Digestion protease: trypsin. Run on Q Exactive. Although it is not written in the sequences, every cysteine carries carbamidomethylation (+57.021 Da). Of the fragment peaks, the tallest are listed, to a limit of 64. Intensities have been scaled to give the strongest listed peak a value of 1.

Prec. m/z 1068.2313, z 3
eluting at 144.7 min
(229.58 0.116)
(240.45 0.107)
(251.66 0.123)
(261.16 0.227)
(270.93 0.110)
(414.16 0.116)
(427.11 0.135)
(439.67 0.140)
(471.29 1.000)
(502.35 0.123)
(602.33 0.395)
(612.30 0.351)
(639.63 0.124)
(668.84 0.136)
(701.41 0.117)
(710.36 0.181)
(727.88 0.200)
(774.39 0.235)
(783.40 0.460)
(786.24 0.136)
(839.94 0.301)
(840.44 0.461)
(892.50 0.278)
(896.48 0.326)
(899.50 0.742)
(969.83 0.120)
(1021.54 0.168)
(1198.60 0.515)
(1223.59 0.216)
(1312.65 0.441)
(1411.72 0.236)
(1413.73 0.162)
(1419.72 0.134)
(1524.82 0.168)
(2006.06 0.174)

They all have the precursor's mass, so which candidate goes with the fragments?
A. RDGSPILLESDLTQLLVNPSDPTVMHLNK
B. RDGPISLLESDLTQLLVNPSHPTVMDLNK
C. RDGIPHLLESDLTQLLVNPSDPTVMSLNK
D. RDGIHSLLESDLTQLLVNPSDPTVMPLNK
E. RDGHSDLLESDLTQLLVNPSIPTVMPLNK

D (RDGIHSLLESDLTQLLVNPSDPTVMPLNK).

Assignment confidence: confident, 99%
Fragment assignments: 261.16: y2 +NK | 471.29: y4 +PL | 602.33: y5 +M | 899.50: y8 +PTV | 1198.60: y11 +PSD | 1312.65: y12 +N | 1411.72: y13 +V | 1524.82: y14 +L | 892.50: b8 | 1021.54: b9 +E | 1223.59: b11 +SD | 612.30: b11++ | 668.84: b12++ +L | 783.40: b14++ +TQ | 839.94: b15++ +L | 896.48: b16++ +L | 1419.72: b13-H2O | 710.36: b13-H2O++ | 774.39: b14-H2O++ | 414.16: NPSD internal | 840.44: b15++ isotope